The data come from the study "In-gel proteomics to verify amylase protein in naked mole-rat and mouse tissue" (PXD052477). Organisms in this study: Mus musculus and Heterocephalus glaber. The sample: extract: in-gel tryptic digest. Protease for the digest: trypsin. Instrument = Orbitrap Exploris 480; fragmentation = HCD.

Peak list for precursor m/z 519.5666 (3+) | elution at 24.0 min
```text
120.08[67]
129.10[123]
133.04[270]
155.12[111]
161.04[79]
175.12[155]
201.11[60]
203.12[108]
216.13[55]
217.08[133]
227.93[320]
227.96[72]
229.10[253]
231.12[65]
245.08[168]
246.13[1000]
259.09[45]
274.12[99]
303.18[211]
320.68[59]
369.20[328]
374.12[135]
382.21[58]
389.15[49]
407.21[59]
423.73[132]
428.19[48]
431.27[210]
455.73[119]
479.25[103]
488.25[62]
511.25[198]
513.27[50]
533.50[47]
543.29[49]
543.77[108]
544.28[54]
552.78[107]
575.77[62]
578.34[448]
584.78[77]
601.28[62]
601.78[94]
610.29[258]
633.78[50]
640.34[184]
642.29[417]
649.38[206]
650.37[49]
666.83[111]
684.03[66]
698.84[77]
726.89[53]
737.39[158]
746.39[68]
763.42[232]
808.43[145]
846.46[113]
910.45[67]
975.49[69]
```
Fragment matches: 175.12 -> y1 +R, 303.18 -> y2 +Q, 431.27 -> y3 +K, 578.34 -> y4 +F, 649.38 -> y5 +A, 763.42 -> y6 +N, 382.21 -> y6(2+), 910.45 -> y7 +M[+15.9949], 455.73 -> y7(2+), 584.78 -> y9(2+) +EE, 642.29 -> y10(2+) +D, 698.84 -> y11(2+) +L, 274.12 -> b2 +C[+57.0215]L, 389.15 -> b3 +D, 746.39 -> y6-NH3, 846.46 -> y7-CH4SO, 423.73 -> y7-CH4SO(2+), 511.25 -> y8-H2O(2+), 552.78 -> y9-CH4SO(2+), 575.77 -> y9-H2O(2+), 610.29 -> y10-CH4SO(2+), 633.78 -> y10-NH3(2+), 666.83 -> y11-CH4SO(2+), 133.04 -> a1, 246.13 -> a2, 217.08 -> int DE-CO, 245.08 -> int DE, 259.09 -> int EE, 374.12 -> int DEE, 120.08 -> imm. F
Sequences that fit: {"C[+57.0215]LDEEM[+15.9949]NAFKQR": "99%"}
Mods: carbamidomethylation on C1 and oxidation on M6
Explained intensity: 63%
Bond coverage: 10 of 11
Source protein: Septin-6 (Septin6, Q9R1T4)
Position in protein: 388-399
Organism: Mus musculus
Precursor neutral mass: 1555.678 Da